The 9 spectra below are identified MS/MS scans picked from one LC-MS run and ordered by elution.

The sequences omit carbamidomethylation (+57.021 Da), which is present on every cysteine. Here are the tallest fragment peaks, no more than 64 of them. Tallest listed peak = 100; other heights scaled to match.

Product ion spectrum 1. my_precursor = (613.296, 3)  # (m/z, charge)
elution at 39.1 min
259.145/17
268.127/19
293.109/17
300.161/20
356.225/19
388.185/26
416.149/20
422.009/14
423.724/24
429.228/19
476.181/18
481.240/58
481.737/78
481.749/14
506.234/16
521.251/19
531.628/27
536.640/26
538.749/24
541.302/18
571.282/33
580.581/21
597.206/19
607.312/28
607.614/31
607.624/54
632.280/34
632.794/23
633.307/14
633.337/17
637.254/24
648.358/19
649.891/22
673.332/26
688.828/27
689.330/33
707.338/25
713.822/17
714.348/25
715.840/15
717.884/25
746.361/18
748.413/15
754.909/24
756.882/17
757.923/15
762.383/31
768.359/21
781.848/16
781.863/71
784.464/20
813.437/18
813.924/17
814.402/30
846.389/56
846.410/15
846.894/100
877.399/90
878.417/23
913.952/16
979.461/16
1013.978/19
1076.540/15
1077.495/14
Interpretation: RESFIEDDRDLWEK [99%]
Annotation:
259.145/17 = unknown
268.127/19 = unknown
293.109/17 = unknown
300.161/20 = unknown
356.225/19 = unknown
388.185/26 = unknown
416.149/20 = unknown
422.009/14 = unknown
423.724/24 = y6++
429.228/19 = unknown
476.181/18 = unknown
481.240/58 = y7++
481.737/78 = unknown
481.749/14 = unknown
506.234/16 = unknown
521.251/19 = unknown
531.628/27 = unknown
536.640/26 = unknown
538.749/24 = y8++
541.302/18 = unknown
571.282/33 = unknown
580.581/21 = unknown
597.206/19 = unknown
607.312/28 = unknown
607.614/31 = unknown
607.624/54 = prec-NH3+++
632.280/34 = b10++
632.794/23 = unknown
633.307/14 = unknown
633.337/17 = b5+
637.254/24 = unknown
648.358/19 = unknown
649.891/22 = unknown
673.332/26 = y5-NH3+
688.828/27 = b11++
689.330/33 = b11++ isotope
707.338/25 = unknown
713.822/17 = unknown
714.348/25 = unknown
715.840/15 = unknown
717.884/25 = unknown
746.361/18 = unknown
748.413/15 = unknown
754.909/24 = unknown
756.882/17 = unknown
757.923/15 = unknown
762.383/31 = b6+
768.359/21 = y12-NH3++
781.848/16 = unknown
781.863/71 = b12++
784.464/20 = unknown
813.437/18 = unknown
813.924/17 = unknown
814.402/30 = unknown
846.389/56 = b13++
846.410/15 = unknown
846.894/100 = b13++ isotope
877.399/90 = b7+
878.417/23 = unknown
913.952/16 = unknown
979.461/16 = unknown
1013.978/19 = unknown
1076.540/15 = unknown
1077.495/14 = unknown

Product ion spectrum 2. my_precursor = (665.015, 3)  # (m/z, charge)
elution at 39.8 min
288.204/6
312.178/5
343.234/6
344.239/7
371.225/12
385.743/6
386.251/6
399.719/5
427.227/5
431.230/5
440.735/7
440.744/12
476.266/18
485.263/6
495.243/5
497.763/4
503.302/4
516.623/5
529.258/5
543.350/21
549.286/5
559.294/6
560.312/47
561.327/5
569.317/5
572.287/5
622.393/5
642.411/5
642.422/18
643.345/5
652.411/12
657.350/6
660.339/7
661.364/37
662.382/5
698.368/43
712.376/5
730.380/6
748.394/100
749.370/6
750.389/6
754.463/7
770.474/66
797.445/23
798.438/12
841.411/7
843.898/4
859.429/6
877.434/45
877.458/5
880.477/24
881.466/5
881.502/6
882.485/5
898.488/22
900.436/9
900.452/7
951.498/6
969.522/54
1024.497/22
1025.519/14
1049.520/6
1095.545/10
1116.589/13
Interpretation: KIEPTEVTAFESTGTNIR [99%]
Annotation:
288.204/6 = y2+
312.178/5 = unknown
343.234/6 = a3+
344.239/7 = unknown
371.225/12 = b3+
385.743/6 = unknown
386.251/6 = unknown
399.719/5 = unknown
427.227/5 = unknown
431.230/5 = unknown
440.735/7 = unknown
440.744/12 = b8-H2O++
476.266/18 = b9-H2O++
485.263/6 = b9++
495.243/5 = unknown
497.763/4 = unknown
503.302/4 = y4+
516.623/5 = unknown
529.258/5 = unknown
543.350/21 = unknown
549.286/5 = unknown
559.294/6 = unknown
560.312/47 = y5+
561.327/5 = unknown
569.317/5 = unknown
572.287/5 = unknown
622.393/5 = unknown
642.411/5 = unknown
642.422/18 = unknown
643.345/5 = y6-H2O+
652.411/12 = unknown
657.350/6 = unknown
660.339/7 = unknown
661.364/37 = y6+
662.382/5 = unknown
698.368/43 = b6+
712.376/5 = unknown
730.380/6 = y7-H2O+
748.394/100 = y7+
749.370/6 = unknown
750.389/6 = unknown
754.463/7 = unknown
770.474/66 = unknown
797.445/23 = b7+
798.438/12 = unknown
841.411/7 = unknown
843.898/4 = unknown
859.429/6 = y8-H2O+
877.434/45 = y8+
877.458/5 = unknown
880.477/24 = b8-H2O+
881.466/5 = b8-NH3+
881.502/6 = unknown
882.485/5 = unknown
898.488/22 = b8+
900.436/9 = unknown
900.452/7 = unknown
951.498/6 = b9-H2O+
969.522/54 = b9+
1024.497/22 = y9+
1025.519/14 = unknown
1049.520/6 = unknown
1095.545/10 = y10+
1116.589/13 = b10+

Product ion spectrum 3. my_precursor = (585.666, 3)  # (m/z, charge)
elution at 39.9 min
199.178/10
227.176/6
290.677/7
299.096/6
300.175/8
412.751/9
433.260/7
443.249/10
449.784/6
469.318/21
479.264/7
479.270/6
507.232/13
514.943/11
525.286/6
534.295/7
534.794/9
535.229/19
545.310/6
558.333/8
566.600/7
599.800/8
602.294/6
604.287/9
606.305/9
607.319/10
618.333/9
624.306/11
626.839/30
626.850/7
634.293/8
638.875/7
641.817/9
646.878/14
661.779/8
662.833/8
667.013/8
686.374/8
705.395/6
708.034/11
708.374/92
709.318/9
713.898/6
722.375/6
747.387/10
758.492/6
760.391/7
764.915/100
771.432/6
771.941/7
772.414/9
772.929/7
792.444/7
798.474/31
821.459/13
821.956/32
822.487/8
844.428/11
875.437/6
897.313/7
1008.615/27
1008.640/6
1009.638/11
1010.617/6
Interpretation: IVYSHFPITVEPPKK [90%]
Annotation:
199.178/10 = unknown
227.176/6 = unknown
290.677/7 = y5-H2O++
299.096/6 = unknown
300.175/8 = unknown
412.751/9 = unknown
433.260/7 = unknown
443.249/10 = unknown
449.784/6 = unknown
469.318/21 = y4+
479.264/7 = b8++
479.270/6 = unknown
507.232/13 = unknown
514.943/11 = unknown
525.286/6 = unknown
534.295/7 = unknown
534.794/9 = unknown
535.229/19 = unknown
545.310/6 = unknown
558.333/8 = unknown
566.600/7 = unknown
599.800/8 = unknown
602.294/6 = unknown
604.287/9 = unknown
606.305/9 = unknown
607.319/10 = unknown
618.333/9 = unknown
624.306/11 = unknown
626.839/30 = unknown
626.850/7 = unknown
634.293/8 = unknown
638.875/7 = unknown
641.817/9 = unknown
646.878/14 = y11++
661.779/8 = unknown
662.833/8 = unknown
667.013/8 = unknown
686.374/8 = unknown
705.395/6 = unknown
708.034/11 = unknown
708.374/92 = unknown
709.318/9 = unknown
713.898/6 = unknown
722.375/6 = unknown
747.387/10 = b6+
758.492/6 = unknown
760.391/7 = unknown
764.915/100 = unknown
771.432/6 = unknown
771.941/7 = unknown
772.414/9 = unknown
772.929/7 = unknown
792.444/7 = unknown
798.474/31 = y7+
821.459/13 = y14++
821.956/32 = unknown
822.487/8 = unknown
844.428/11 = b7+
875.437/6 = unknown
897.313/7 = unknown
1008.615/27 = y9+
1008.640/6 = unknown
1009.638/11 = unknown
1010.617/6 = unknown

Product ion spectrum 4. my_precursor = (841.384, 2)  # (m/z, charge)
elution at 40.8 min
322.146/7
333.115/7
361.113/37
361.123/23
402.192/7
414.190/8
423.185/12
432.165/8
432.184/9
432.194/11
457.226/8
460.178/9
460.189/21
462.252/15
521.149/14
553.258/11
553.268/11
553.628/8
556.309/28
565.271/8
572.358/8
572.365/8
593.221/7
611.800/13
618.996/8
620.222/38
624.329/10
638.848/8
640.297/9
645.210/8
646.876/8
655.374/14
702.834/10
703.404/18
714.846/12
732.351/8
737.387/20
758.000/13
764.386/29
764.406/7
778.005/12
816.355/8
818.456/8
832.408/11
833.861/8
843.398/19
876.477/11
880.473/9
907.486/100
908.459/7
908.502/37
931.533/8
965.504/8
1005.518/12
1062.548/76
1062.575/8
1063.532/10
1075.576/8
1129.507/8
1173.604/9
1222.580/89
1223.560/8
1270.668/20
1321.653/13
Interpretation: CAEVCPVEAIYQDK [90%]
Annotation:
322.146/7 = unknown
333.115/7 = unknown
361.113/37 = b3+
361.123/23 = unknown
402.192/7 = unknown
414.190/8 = unknown
423.185/12 = unknown
432.165/8 = unknown
432.184/9 = unknown
432.194/11 = a4+
457.226/8 = unknown
460.178/9 = unknown
460.189/21 = b4+
462.252/15 = unknown
521.149/14 = unknown
553.258/11 = y4+
553.268/11 = unknown
553.628/8 = unknown
556.309/28 = unknown
565.271/8 = unknown
572.358/8 = unknown
572.365/8 = unknown
593.221/7 = unknown
611.800/13 = y10++
618.996/8 = unknown
620.222/38 = b5+
624.329/10 = unknown
638.848/8 = unknown
640.297/9 = unknown
645.210/8 = unknown
646.876/8 = unknown
655.374/14 = unknown
702.834/10 = unknown
703.404/18 = unknown
714.846/12 = unknown
732.351/8 = unknown
737.387/20 = y6+
758.000/13 = unknown
764.386/29 = unknown
764.406/7 = unknown
778.005/12 = unknown
816.355/8 = b7+
818.456/8 = unknown
832.408/11 = unknown
833.861/8 = unknown
843.398/19 = unknown
876.477/11 = unknown
880.473/9 = unknown
907.486/100 = unknown
908.459/7 = unknown
908.502/37 = unknown
931.533/8 = unknown
965.504/8 = y8+
1005.518/12 = unknown
1062.548/76 = y9+
1062.575/8 = unknown
1063.532/10 = unknown
1075.576/8 = unknown
1129.507/8 = b10+
1173.604/9 = unknown
1222.580/89 = y10+
1223.560/8 = unknown
1270.668/20 = unknown
1321.653/13 = y11+

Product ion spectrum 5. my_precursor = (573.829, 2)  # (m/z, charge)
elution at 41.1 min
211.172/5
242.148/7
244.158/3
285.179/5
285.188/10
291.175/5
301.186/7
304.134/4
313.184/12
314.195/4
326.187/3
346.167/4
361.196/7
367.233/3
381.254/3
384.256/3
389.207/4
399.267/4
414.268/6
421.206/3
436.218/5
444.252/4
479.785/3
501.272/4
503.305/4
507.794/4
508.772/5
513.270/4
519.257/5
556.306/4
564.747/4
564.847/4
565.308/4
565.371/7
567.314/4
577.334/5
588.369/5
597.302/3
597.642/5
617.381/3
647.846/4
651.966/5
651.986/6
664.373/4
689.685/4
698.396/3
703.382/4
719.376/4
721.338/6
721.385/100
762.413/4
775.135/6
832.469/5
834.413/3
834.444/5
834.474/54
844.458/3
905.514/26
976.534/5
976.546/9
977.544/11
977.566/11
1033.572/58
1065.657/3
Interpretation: IGAALGSYLGPK [99%]
Annotation:
211.172/5 = unknown
242.148/7 = b3+
244.158/3 = unknown
285.179/5 = unknown
285.188/10 = unknown
291.175/5 = unknown
301.186/7 = y3+
304.134/4 = unknown
313.184/12 = b4+
314.195/4 = unknown
326.187/3 = unknown
346.167/4 = unknown
361.196/7 = y7++
367.233/3 = unknown
381.254/3 = unknown
384.256/3 = unknown
389.207/4 = unknown
399.267/4 = unknown
414.268/6 = y4+
421.206/3 = int. LGSY
436.218/5 = unknown
444.252/4 = y9-H2O++
479.785/3 = unknown
501.272/4 = unknown
503.305/4 = unknown
507.794/4 = unknown
508.772/5 = y11-NH3++
513.270/4 = unknown
519.257/5 = unknown
556.306/4 = unknown
564.747/4 = unknown
564.847/4 = unknown
565.308/4 = prec-NH3++
565.371/7 = unknown
567.314/4 = unknown
577.334/5 = y5+
588.369/5 = unknown
597.302/3 = unknown
597.642/5 = unknown
617.381/3 = unknown
647.846/4 = unknown
651.966/5 = unknown
651.986/6 = unknown
664.373/4 = y6+
689.685/4 = unknown
698.396/3 = unknown
703.382/4 = y7-H2O+
719.376/4 = unknown
721.338/6 = unknown
721.385/100 = y7+
762.413/4 = unknown
775.135/6 = unknown
832.469/5 = unknown
834.413/3 = unknown
834.444/5 = unknown
834.474/54 = y8+
844.458/3 = unknown
905.514/26 = y9+
976.534/5 = unknown
976.546/9 = y10+
977.544/11 = y10+ isotope
977.566/11 = unknown
1033.572/58 = y11+
1065.657/3 = unknown

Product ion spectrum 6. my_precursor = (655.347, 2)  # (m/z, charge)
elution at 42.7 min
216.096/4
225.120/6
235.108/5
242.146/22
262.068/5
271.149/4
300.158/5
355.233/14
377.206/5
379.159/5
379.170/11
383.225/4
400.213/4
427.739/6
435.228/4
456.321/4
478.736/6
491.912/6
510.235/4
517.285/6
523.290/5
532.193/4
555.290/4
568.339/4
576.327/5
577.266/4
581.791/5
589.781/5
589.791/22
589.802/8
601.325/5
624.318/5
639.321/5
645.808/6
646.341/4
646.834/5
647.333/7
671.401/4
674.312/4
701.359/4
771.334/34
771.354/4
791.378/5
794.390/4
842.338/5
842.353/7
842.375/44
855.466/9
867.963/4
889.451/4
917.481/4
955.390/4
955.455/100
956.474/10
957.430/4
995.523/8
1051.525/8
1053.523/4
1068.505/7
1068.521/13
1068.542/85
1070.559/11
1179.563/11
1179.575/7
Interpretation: IQILADYNTMK [90%]
Annotation:
216.096/4 = int. NT
225.120/6 = b2-NH3+
235.108/5 = unknown
242.146/22 = b2+
262.068/5 = unknown
271.149/4 = unknown
300.158/5 = int. LAD
355.233/14 = b3+
377.206/5 = unknown
379.159/5 = int. YNT
379.170/11 = unknown
383.225/4 = unknown
400.213/4 = unknown
427.739/6 = unknown
435.228/4 = unknown
456.321/4 = unknown
478.736/6 = unknown
491.912/6 = unknown
510.235/4 = unknown
517.285/6 = unknown
523.290/5 = unknown
532.193/4 = unknown
555.290/4 = unknown
568.339/4 = unknown
576.327/5 = unknown
577.266/4 = unknown
581.791/5 = unknown
589.781/5 = unknown
589.791/22 = unknown
589.802/8 = y10-H2O++
601.325/5 = unknown
624.318/5 = unknown
639.321/5 = unknown
645.808/6 = unknown
646.341/4 = prec-H2O++
646.834/5 = prec-NH3++
647.333/7 = prec-NH3++ isotope
671.401/4 = unknown
674.312/4 = unknown
701.359/4 = unknown
771.334/34 = y6+
771.354/4 = unknown
791.378/5 = unknown
794.390/4 = unknown
842.338/5 = unknown
842.353/7 = unknown
842.375/44 = y7+
855.466/9 = unknown
867.963/4 = unknown
889.451/4 = unknown
917.481/4 = unknown
955.390/4 = unknown
955.455/100 = y8+
956.474/10 = unknown
957.430/4 = unknown
995.523/8 = unknown
1051.525/8 = y9-NH3+
1053.523/4 = unknown
1068.505/7 = unknown
1068.521/13 = unknown
1068.542/85 = y9+
1070.559/11 = unknown
1179.563/11 = unknown
1179.575/7 = y10-NH3+

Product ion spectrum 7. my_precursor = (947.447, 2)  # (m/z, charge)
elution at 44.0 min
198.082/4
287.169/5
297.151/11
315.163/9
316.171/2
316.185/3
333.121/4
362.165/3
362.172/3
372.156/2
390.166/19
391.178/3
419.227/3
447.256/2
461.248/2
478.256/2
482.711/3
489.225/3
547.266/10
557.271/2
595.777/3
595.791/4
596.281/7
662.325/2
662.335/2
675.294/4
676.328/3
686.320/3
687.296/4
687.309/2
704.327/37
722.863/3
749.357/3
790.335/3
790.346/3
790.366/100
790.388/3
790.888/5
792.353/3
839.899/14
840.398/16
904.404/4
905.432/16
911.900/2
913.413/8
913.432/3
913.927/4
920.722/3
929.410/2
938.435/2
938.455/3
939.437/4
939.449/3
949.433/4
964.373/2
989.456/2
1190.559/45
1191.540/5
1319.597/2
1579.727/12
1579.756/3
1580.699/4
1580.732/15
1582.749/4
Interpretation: NTVPYEPSTPFNPSGMR [90%]
Annotation:
198.082/4 = unknown
287.169/5 = a3+
297.151/11 = b3-H2O+
315.163/9 = b3+
316.171/2 = unknown
316.185/3 = unknown
333.121/4 = unknown
362.165/3 = unknown
362.172/3 = unknown
372.156/2 = int. PYE-H2O
390.166/19 = int. PYE
391.178/3 = unknown
419.227/3 = unknown
447.256/2 = unknown
461.248/2 = unknown
478.256/2 = unknown
482.711/3 = unknown
489.225/3 = unknown
547.266/10 = y5+
557.271/2 = b5-H2O+
595.777/3 = unknown
595.791/4 = y11++
596.281/7 = unknown
662.325/2 = unknown
662.335/2 = unknown
675.294/4 = unknown
676.328/3 = a6+
686.320/3 = b6-H2O+
687.296/4 = b6-NH3+
687.309/2 = unknown
704.327/37 = b6+
722.863/3 = unknown
749.357/3 = unknown
790.335/3 = unknown
790.346/3 = unknown
790.366/100 = y14++
790.388/3 = unknown
790.888/5 = unknown
792.353/3 = unknown
839.899/14 = y15++
840.398/16 = y15++ isotope
904.404/4 = unknown
905.432/16 = y8+
911.900/2 = unknown
913.413/8 = unknown
913.432/3 = unknown
913.927/4 = unknown
920.722/3 = unknown
929.410/2 = unknown
938.435/2 = prec-H2O++
938.455/3 = unknown
939.437/4 = unknown
939.449/3 = unknown
949.433/4 = unknown
964.373/2 = unknown
989.456/2 = b9+
1190.559/45 = y11+
1191.540/5 = unknown
1319.597/2 = y12+
1579.727/12 = y14+
1579.756/3 = unknown
1580.699/4 = unknown
1580.732/15 = y14+ isotope
1582.749/4 = unknown

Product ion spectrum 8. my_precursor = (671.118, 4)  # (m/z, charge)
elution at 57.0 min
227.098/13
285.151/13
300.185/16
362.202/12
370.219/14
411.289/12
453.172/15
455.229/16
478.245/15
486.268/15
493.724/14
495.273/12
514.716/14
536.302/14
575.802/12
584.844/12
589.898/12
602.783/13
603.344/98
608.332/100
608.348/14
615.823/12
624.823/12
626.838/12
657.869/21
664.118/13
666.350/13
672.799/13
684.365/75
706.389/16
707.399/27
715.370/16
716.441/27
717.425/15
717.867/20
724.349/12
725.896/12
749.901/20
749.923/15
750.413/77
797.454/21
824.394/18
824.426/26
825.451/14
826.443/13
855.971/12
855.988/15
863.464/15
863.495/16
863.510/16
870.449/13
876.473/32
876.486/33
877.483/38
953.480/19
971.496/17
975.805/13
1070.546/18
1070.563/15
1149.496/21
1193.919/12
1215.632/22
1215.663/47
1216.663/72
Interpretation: KNQIAEWTVISPVPELPVEEFKK [90%]
Annotation:
227.098/13 = unknown
285.151/13 = unknown
300.185/16 = unknown
362.202/12 = unknown
370.219/14 = unknown
411.289/12 = unknown
453.172/15 = unknown
455.229/16 = unknown
478.245/15 = unknown
486.268/15 = unknown
493.724/14 = unknown
495.273/12 = unknown
514.716/14 = unknown
536.302/14 = unknown
575.802/12 = unknown
584.844/12 = unknown
589.898/12 = unknown
602.783/13 = unknown
603.344/98 = unknown
608.332/100 = y10++
608.348/14 = unknown
615.823/12 = unknown
624.823/12 = unknown
626.838/12 = b11-H2O++
657.869/21 = y11++
664.118/13 = unknown
666.350/13 = b6-H2O+
672.799/13 = unknown
684.365/75 = b6+
706.389/16 = y12++
707.399/27 = unknown
715.370/16 = unknown
716.441/27 = unknown
717.425/15 = unknown
717.867/20 = unknown
724.349/12 = unknown
725.896/12 = unknown
749.901/20 = y13++
749.923/15 = unknown
750.413/77 = unknown
797.454/21 = y14-H2O++
824.394/18 = unknown
824.426/26 = unknown
825.451/14 = unknown
826.443/13 = unknown
855.971/12 = unknown
855.988/15 = y15++
863.464/15 = unknown
863.495/16 = unknown
863.510/16 = unknown
870.449/13 = b7+
876.473/32 = unknown
876.486/33 = y7+
877.483/38 = unknown
953.480/19 = b8-H2O+
971.496/17 = b8+
975.805/13 = unknown
1070.546/18 = unknown
1070.563/15 = b9+
1149.496/21 = unknown
1193.919/12 = unknown
1215.632/22 = unknown
1215.663/47 = y10+
1216.663/72 = unknown

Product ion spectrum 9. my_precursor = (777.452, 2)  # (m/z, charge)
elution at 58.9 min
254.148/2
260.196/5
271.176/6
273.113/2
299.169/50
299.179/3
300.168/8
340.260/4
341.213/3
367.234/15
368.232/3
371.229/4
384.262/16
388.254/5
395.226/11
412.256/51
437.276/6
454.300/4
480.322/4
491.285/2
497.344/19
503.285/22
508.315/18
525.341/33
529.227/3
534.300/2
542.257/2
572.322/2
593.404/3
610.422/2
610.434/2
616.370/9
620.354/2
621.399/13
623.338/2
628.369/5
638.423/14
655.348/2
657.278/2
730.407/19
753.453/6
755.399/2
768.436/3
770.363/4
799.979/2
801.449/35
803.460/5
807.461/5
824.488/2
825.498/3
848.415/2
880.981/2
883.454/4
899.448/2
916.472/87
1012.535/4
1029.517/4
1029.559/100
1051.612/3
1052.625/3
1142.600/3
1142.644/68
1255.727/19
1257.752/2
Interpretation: ANLLLLDANLDQLK [99%]
Annotation:
254.148/2 = unknown
260.196/5 = y2+
271.176/6 = a3+
273.113/2 = unknown
299.169/50 = b3+
299.179/3 = unknown
300.168/8 = unknown
340.260/4 = int. LLL
341.213/3 = unknown
367.234/15 = unknown
368.232/3 = unknown
371.229/4 = y3-NH3+
384.262/16 = a4+
388.254/5 = y3+
395.226/11 = b4-NH3+
412.256/51 = b4+
437.276/6 = unknown
454.300/4 = int. NLLL
480.322/4 = unknown
491.285/2 = unknown
497.344/19 = a5+
503.285/22 = y4+
508.315/18 = b5-NH3+
525.341/33 = b5+
529.227/3 = unknown
534.300/2 = unknown
542.257/2 = unknown
572.322/2 = unknown
593.404/3 = unknown
610.422/2 = unknown
610.434/2 = unknown
616.370/9 = y5+
620.354/2 = unknown
621.399/13 = b6-NH3+
623.338/2 = unknown
628.369/5 = y11++
638.423/14 = b6+
655.348/2 = unknown
657.278/2 = unknown
730.407/19 = y6+
753.453/6 = b7+
755.399/2 = unknown
768.436/3 = prec-H2O++
770.363/4 = unknown
799.979/2 = unknown
801.449/35 = y7+
803.460/5 = unknown
807.461/5 = b8-NH3+
824.488/2 = b8+
825.498/3 = unknown
848.415/2 = unknown
880.981/2 = unknown
883.454/4 = unknown
899.448/2 = y8-NH3+
916.472/87 = y8+
1012.535/4 = y9-NH3+
1029.517/4 = unknown
1029.559/100 = y9+
1051.612/3 = b10+
1052.625/3 = unknown
1142.600/3 = unknown
1142.644/68 = y10+
1255.727/19 = y11+
1257.752/2 = unknown

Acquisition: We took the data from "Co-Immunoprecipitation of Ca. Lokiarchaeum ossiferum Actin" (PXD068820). The sample derives from Candidatus Lokiarchaeum ossiferum. Sample conditions: material: formaldehyde-crosslinked cell lysate; treatment: IgG beads (control); extract: immunoprecipitation, on-bead digest. Digestion protease: trypsin. Run on timsTOF HT.